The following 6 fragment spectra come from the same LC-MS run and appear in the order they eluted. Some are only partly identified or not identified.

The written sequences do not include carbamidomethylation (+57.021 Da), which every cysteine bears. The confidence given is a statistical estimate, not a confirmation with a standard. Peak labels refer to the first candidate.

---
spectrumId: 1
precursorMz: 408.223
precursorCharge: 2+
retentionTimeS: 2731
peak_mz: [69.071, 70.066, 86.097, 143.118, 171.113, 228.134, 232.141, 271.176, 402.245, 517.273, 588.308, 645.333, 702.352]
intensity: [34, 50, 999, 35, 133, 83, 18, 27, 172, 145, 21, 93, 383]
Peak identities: Imm-L/I at 86.10; y8 at 702.35; y4 at 402.25; y5 at 517.27; b2 at 171.11; y7 at 645.33; b3 at 228.13; a2 at 143.12; y6 at 588.31; y2 at 232.14
Sequence: IGGAN[Deamidated]GIGR
Confidence: 99%
Theoretical neutral mass: 814.4297 Da
Order not shown by the fragments: G6-I7, G8-R9

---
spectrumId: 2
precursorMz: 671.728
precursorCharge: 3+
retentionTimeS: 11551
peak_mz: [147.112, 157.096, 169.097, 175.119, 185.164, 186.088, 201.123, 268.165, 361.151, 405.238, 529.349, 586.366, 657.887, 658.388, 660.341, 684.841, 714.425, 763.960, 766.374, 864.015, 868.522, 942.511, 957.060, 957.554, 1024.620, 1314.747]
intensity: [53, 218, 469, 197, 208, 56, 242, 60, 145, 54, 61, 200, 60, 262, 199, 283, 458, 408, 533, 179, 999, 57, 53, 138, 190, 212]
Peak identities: y13^2+ at 714.43; y14^2+ at 763.96; y12^2+ 13C at 658.39; b2 at 157.10; y12 at 1314.75; y16^2+ at 864.02; y18^2+ 13C at 957.55; y12^2+ at 657.89; y18^2+ at 957.06; y1 at 147.11
Sequence: VGESIVINDDIKVTILGVK isolated at M+1
Confidence: 70%
Could also be: VGESIVIDDNIKVTILGVK isolated at M+1 15%

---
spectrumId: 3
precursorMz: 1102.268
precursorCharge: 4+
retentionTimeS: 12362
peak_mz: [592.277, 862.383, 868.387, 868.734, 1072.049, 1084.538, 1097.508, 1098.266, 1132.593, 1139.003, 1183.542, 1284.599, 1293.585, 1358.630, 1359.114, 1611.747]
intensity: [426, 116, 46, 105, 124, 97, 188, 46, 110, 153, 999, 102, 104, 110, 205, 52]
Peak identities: y11 at 1183.54; y11^2+ at 592.28; p-NH3^4+ at 1097.51; b19^2+ at 1139.00; b23^2+ at 1358.63; b22-NH3^2+ at 1293.59; y12 at 1284.60; b22^3+ at 868.39
Sequence: MPSALDNRPMRFDEWEDVSPQTIFVSATPGPYEAEHAGR isolated at M+2
Confidence: 50%
Could also be: MPSALDNRPMRFDEWEDVSPQ[Deamidated]TIFVSATPGPYEAEHAGR isolated at M+1 5%; something else 45%

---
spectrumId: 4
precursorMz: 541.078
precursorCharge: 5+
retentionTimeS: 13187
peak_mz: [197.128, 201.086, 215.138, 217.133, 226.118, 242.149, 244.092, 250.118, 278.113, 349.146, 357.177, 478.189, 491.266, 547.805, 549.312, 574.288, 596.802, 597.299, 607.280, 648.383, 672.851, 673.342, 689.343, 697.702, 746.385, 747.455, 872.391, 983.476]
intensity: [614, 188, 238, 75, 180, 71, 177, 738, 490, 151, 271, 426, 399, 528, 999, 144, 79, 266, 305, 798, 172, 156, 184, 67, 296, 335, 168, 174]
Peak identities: a2 at 250.12; y9^2+ at 547.81; b2 at 278.11; b4 at 478.19; y8^2+ at 491.27; y12^2+ at 746.39; y11^2+ at 672.85; b3 at 349.15
Sequence: NYAEIEFNKVFSYLNNHLNNKK isolated at M+2
Confidence: 85%
Could also be: something else 15%
Theoretical neutral mass: 2698.3503 Da
Order not shown by the fragments: N1-Y2, I5-V10, S12-Y13, N15-K22

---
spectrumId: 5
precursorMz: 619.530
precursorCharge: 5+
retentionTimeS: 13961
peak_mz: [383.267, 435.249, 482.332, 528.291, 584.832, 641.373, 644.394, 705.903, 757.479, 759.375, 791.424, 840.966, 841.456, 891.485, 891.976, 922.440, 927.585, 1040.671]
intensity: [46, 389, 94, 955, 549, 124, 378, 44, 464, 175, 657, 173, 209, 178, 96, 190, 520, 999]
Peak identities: y9^2+ at 528.29; y14^2+ at 791.42; y10^2+ at 584.83; y8^2+ at 435.25; b8 at 922.44; y16^2+ at 891.49; b7 at 759.38; y15^2+ at 840.97; y11^2+ at 641.37
Sequence: KLNMGSQYLGAFTVGDQLLWGAAEPLRR isolated at M+2
Confidence: 65%
Could also be: KLNMGSQYIGAFTVGDQLLWGAAEPLRR isolated at M+2 25%

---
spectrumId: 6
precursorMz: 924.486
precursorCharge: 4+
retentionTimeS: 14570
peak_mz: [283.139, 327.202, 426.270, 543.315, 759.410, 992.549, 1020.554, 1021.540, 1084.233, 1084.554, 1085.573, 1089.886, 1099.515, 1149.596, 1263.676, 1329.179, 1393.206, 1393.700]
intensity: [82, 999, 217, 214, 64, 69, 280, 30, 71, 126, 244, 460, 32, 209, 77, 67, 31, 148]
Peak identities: b3 at 327.20; y29^3+ at 1089.89; y18^2+ at 1020.55; b4 at 426.27; y5 at 543.32; y20^2+ at 1149.60; y24^2+ 13C at 1393.70; int(PGQ) at 283.14; y24^2+ at 1393.21
Sequence: NVLVPGQSIEMNLEEGPFTQLHGVWVFKPLGEK isolated at M+2
Confidence: 25%
Could also be: NVLVPGQSIEMNLEEGPFSQLHGLWVFKPLGEK isolated at M+2 25%; NVLVPGQSIEMN[Deamidated]LEEGPFTQLHGVWVFKPLGEK isolated at M+1 5%; something else 45%

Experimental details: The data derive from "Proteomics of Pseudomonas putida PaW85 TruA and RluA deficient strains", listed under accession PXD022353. The sample under study is from Pseudomonas putida KT2440. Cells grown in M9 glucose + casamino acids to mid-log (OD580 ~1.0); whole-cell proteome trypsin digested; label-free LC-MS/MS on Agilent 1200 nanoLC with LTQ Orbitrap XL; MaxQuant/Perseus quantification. Sample details: strain: PaW85 (KT2440 isogenic); material: whole cells; genotype: wild type; medium: M9 glucose + casamino acids; time: mid-log phase. Digestion protease: trypsin. Recorded on LTQ Orbitrap XL.